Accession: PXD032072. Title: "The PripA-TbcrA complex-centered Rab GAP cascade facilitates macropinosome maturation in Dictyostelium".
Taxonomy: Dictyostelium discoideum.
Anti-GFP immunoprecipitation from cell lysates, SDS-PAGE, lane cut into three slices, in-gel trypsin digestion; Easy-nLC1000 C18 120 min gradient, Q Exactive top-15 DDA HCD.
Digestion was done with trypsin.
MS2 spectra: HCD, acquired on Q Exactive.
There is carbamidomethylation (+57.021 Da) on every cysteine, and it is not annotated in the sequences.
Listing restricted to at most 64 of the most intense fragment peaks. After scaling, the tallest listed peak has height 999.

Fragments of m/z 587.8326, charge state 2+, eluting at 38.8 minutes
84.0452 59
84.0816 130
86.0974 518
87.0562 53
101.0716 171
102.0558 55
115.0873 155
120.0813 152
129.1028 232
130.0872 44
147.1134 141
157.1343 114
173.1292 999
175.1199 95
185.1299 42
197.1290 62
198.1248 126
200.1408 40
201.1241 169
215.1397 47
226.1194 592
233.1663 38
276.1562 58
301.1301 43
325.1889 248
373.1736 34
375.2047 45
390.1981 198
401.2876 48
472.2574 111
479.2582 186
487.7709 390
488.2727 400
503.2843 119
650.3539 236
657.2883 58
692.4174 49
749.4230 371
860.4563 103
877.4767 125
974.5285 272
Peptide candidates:
1. TVPQVFINEK [99%]
Modified residues: none
Molecular formula: C54H87N13O16
Theoretical neutral mass: 1173.6394 Da
Measured neutral mass: 1173.651 Da
Order taken from the database: T1-V2
Peak annotations:
ion	m/z
y1	147.1134
y2	276.1562
y3	390.1981
y4	503.2843
y5	650.3539
y6	749.4230
y7	877.4767
y8	974.5285
y8²⁺	487.7709
b2	201.1241
y1-H2O	129.1028
y1-NH3	130.0872
y3-NH3	373.1736
y7-NH3	860.4563
y8-NH3²⁺	479.2582
a2	173.1292
int(VP)	197.1290
int(PQ-CO)	198.1248
int(PQ)	226.1194
int(VPQ)	325.1889
int(QVF)	375.2047
int(PQVF)	472.2574
imm. E-H2O	84.0452
imm. K-NH3	84.0816
imm. L/I	86.0974
imm. N	87.0562
imm. Q	101.0716
imm. E	102.0558
imm. F	120.0813
y8²⁺ iso1	488.2727